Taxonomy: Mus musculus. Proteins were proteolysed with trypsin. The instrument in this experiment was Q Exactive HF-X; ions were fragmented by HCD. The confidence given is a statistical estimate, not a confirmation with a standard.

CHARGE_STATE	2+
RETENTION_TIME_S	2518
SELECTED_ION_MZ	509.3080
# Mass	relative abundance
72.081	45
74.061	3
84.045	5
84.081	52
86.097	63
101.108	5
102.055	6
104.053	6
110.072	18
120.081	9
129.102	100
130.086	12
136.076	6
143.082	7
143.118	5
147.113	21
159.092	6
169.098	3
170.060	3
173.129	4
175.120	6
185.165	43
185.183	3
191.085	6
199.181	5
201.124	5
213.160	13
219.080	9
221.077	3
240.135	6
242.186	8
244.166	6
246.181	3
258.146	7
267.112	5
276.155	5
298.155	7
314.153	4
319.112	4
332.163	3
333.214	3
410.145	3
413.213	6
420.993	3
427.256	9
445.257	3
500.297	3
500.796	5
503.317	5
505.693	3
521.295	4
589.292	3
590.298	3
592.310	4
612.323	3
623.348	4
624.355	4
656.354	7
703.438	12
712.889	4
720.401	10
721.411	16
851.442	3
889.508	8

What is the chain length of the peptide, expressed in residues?
9 residues long.

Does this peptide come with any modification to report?
None.

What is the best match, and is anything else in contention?
KWTVGLSVK, 0.99

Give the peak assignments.
y1 +K at 147.113; y2 +V at 246.181; y3 +S at 333.214; y5 +GL at 503.317; y7 +TV at 703.438; y8 +W at 889.508; y8++ at 445.257; y1-H2O at 129.102; y1-NH3 at 130.086; b2-NH3 at 298.155; b8-H2O++ at 427.256; a1 at 101.108; p-H2O++ at 500.297; p-NH3++ at 500.796; internal TVG-H2O at 240.135; internal TVG at 258.146; immonium V at 72.081; immonium T at 74.061; immonium K-NH3 at 84.081; immonium L/I at 86.097; immonium W at 159.092

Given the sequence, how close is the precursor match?
-0.4 ppm, based on a calculated m/z of 509.3082.

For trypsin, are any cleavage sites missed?
1, namely after K1.